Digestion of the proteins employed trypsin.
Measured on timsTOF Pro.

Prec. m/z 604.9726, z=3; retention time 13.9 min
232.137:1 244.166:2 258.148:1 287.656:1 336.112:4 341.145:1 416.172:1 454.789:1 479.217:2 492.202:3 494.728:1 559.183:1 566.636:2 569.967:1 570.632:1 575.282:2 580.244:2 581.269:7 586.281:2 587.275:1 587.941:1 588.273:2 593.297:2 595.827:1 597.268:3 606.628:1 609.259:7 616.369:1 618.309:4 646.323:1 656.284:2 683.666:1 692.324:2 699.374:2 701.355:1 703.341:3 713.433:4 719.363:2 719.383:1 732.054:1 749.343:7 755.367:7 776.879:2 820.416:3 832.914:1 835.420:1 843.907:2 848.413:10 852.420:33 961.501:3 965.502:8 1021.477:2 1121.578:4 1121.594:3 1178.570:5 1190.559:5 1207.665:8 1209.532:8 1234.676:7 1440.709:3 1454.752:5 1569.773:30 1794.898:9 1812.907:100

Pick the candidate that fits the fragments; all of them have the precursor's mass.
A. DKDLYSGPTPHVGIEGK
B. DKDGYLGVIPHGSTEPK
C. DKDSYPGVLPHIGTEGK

B (DKDGYLGVIPHGSTEPK).

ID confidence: secure, 99%
Fragment ions:
m/z 1812.907: prec
m/z 852.420: y8
m/z 848.413: b8
m/z 965.502: y9
m/z 609.259: internal PHGSTE
m/z 1234.676: y12
m/z 749.343: b7
m/z 755.367: y7
m/z 1454.752: y14
m/z 618.309: y6
m/z 1121.594: y11
m/z 961.501: b9
m/z 820.416: a8
m/z 1440.709: b14
m/z 692.324: b6
m/z 566.636: y16+++
m/z 699.374: y13++
m/z 244.166: y2
m/z 341.145: b3-H2O